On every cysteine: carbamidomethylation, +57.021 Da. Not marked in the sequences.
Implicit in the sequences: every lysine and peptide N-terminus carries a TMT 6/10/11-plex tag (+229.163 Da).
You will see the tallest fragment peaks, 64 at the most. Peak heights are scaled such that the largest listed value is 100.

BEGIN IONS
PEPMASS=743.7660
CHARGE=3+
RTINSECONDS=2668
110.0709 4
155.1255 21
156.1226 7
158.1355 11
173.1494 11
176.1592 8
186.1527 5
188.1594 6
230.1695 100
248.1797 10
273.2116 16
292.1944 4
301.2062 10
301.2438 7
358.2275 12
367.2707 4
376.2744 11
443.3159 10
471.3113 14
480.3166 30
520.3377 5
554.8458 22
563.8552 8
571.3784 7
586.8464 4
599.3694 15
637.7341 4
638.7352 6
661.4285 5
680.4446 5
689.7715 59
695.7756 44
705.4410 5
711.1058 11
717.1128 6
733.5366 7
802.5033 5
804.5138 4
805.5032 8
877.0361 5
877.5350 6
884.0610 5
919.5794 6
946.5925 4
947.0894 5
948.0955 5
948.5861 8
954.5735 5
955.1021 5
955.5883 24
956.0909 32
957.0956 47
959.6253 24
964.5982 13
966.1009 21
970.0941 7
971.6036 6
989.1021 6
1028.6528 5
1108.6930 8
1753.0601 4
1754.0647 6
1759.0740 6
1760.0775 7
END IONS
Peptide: AGLQM(+15.99)KS(+79.97)PEKK - 0.99
Precursor mass error: -0.6 ppm
Intensity explained: 35%
Bonds covered: 7 of 10
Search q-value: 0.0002
From protein: Pygopus homolog 2 (PYGO2, Q9BRQ0)
Observed mass: 2228.276 Da
Labelled peaks:
- 376.2744: y1
- 733.5366: y2
- 367.2707: y2^2
- 959.6253: y4
- 480.3166: y4^2
- 301.2062: b1
- 358.2275: b2
- 471.3113: b3
- 599.3694: b4
- 1028.6528: y5-98
- 586.8464: b7-98^2
- 273.2116: a1
- 443.3159: a3
- 571.3784: a4
- 711.1058: prec-98^3
- 230.1695: intact tag

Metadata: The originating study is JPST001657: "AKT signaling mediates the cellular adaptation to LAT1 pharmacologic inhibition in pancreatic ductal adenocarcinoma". Biological source: Homo sapiens. Digestion enzyme: trypsin. Analysis was carried out on Q Exactive.